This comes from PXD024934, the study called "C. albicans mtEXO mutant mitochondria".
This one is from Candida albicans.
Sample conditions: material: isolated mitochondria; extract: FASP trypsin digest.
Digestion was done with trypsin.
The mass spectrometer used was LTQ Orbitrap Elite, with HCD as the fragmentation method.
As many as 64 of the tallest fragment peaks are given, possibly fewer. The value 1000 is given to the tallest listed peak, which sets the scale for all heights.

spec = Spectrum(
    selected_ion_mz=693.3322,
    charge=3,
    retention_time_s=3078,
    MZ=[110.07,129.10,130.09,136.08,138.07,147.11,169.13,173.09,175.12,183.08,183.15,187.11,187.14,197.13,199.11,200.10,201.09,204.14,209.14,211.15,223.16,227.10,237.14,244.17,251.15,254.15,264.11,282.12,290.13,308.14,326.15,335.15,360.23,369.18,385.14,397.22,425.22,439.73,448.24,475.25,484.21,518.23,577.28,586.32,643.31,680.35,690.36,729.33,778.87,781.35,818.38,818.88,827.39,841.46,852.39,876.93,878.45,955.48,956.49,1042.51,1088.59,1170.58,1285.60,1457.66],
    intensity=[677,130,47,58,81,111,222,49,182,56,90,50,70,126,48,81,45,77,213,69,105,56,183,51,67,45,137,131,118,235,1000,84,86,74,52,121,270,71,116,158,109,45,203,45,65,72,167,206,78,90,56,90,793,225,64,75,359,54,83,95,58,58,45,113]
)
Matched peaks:
| m/z | ion |
|---|---|
| 110.07 | imm(H) |
| 169.13 | internal VP-CO |
| 175.12 | y1 |
| 197.13 | internal VP |
| 209.14 | internal HV-CO |
| 223.16 | internal HL-CO |
| 237.14 | internal HV |
| 251.15 | internal HL |
| 254.15 | internal PVG |
| 308.14 | b3-H2O |
| 326.15 | b3 |
| 335.15 | y2 |
| 369.18 | internal PVGD |
| 397.22 | a4 |
| 425.22 | b4 |
| 448.24 | y3 |
| 484.21 | internal PVGDD |
| 577.28 | y4 |
| 643.31 | y10²⁺ |
| 690.36 | y5 |
| 729.33 | y12²⁺ |
| 778.87 | y13²⁺ |
| 818.38 | y14-H2O²⁺ |
| 818.88 | y14-NH3²⁺ |
| 827.39 | y14²⁺ |
| 876.93 | y15²⁺ |
| 955.48 | y7 |
| 1042.51 | y8 |
| 1170.58 | y9 |
| 1285.60 | y10 |
| 1457.66 | y12 |
Leading candidate: STHVPVGDDQSQHLELC[Carbamidomethyl]R
Certainty: 99%
Modifications: carbamidomethylation on C17
Elemental formula: C85H136N28O31S
Monoisotopic mass: 2076.9647 Da
Mass error: +4.8 ppm
Bond coverage: 13 of 17
Protein match: Tryptophan--tRNA ligase, mitochondrial (MSW1, Q5AG80)
Organism: Candida albicans
Precursor neutral mass: 2076.975 Da